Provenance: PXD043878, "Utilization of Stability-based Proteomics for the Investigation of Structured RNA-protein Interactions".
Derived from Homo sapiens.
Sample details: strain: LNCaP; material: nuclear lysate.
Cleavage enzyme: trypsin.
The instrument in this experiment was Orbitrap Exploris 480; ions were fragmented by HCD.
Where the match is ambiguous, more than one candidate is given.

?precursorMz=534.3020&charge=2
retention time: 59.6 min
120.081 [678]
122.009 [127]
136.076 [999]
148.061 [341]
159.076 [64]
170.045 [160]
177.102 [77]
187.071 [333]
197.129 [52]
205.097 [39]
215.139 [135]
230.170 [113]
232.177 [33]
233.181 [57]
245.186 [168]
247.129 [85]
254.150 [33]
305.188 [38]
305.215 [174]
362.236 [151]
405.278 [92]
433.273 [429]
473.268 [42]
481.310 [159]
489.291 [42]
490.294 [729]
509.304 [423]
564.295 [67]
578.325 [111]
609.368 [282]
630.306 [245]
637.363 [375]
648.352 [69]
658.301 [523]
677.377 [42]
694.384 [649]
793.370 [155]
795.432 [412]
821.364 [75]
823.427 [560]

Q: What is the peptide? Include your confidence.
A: [TMTpro]-QGFGELL [fairly high, 95%]

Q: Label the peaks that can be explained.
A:
ion	m/z
immonium F	120.081
int. GE-CO	159.076
int. GF-CO	177.102
int. GE	187.071
int. GF	205.097
y2	245.186
cleaved tag	305.215
a1	405.278
b1	433.273
b2-NH3	473.268
b2	490.294
a3	609.368
b3	637.363
b4	694.384
a5	795.432
b5	823.427

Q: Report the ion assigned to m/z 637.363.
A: The ion b3 gives the peak at m/z 637.363; it corresponds to the first 3 residues (QGF), charge 1+.

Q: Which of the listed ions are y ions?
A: y2.

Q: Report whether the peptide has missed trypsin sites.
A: No.